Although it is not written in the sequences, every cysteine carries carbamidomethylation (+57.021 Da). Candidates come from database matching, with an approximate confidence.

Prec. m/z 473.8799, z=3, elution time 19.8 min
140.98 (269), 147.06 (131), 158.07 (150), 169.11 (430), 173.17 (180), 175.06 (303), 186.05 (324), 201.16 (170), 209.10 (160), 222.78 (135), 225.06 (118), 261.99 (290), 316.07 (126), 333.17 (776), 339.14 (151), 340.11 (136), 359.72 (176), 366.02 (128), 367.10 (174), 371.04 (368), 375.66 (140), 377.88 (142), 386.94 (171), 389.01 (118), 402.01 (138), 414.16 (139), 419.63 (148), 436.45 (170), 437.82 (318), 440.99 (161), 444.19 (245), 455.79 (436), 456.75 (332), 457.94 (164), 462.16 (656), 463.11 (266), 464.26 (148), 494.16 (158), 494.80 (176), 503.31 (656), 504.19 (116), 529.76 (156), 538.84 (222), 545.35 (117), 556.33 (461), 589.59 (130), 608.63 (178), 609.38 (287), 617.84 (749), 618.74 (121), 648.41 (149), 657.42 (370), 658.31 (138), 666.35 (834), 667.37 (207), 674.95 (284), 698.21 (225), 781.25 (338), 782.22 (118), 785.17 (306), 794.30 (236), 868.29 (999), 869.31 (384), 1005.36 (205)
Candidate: ANGTAHSN[Deamidated]GFEASR
Confidence: confident
Modified residues: deamidation on N8
Formula: C57H86N20O23
Share of listed intensity explained: 52%
Bonds covered: 11 of 13
Taxon: Filifactor alocis
Order taken from the database: G3-T4, G9-F10
Marked peaks: 868.29 [y8] | 666.35 [y6] | 333.17 [y3] | 617.84 [y12^2+] | 503.31 [y9^2+] | 462.16 [y4] | 869.31 [y8 M+1] | 781.25 [y7] | 186.05 [b2] | 175.06 [y1] | 261.99 [y2] | 609.38 [y5 or y12-17^2+] | 674.95 [y13^2+] | 463.11 [y4 M+1] | 444.19 [y4-18] | 538.84 [y10^2+] | 667.37 [y6 M+1] | 1005.36 [y9] | 359.72 [y10^3+] | 158.07 [a2 or y1-17] | 377.88 [b8^2+] | 316.07 [y3-17 or a4] | 782.22 [y7 M+1] | 225.06 [b3-18]

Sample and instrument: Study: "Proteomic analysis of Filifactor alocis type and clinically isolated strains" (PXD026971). Sample origin: Filifactor alocis. The study compares the whole proteomes of a Filifactor alocis reference strain and nine clinical oral isolates by label-free quantification, in triplicate cultures per strain. Strains carrying the RTX toxin gene ftxA are compared with strains lacking it. Plate-grown cells (FAA, anaerobic, 3 days) suspended in PBS, digested with PreOmics iST kit; nano-LC C18 (EASY-Spray) 110 min gradient, Orbitrap Fusion DDA, HCD ion trap MS/MS; pooled reference sample for Progenesis label-free quantification. Recorded for this sample: material: cells; medium: fastidious anaerobe agar; time: 3 days; extract: tryptic digest (PreOmics iST). Proteins were cut into peptides with trypsin. Recorded with HCD fragmentation (instrument: Orbitrap Fusion). Low-resolution MS/MS; allow 0.5 m/z on fragment masses.